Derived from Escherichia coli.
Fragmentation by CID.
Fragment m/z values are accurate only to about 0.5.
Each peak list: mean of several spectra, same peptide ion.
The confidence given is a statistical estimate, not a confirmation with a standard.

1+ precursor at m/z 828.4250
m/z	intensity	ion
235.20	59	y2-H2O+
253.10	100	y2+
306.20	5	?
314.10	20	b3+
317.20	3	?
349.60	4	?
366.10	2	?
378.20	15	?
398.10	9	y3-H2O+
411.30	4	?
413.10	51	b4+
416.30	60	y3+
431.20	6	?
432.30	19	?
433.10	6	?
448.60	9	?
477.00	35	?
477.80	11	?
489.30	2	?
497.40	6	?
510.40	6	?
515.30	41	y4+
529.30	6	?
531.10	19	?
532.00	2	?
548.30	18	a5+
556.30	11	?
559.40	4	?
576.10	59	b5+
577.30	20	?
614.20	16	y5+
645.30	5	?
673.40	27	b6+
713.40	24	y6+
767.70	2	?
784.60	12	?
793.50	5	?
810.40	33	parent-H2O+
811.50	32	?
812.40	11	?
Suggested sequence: DVVVYPH, 99%
Modifications: none
Chemical formula: C39H57N9O11
Monoisotopic mass: 827.4178 Da
Intensity explained: 66%
Backbone bonds with an ion: 6 of 6
Order not fixed by the main ion series: none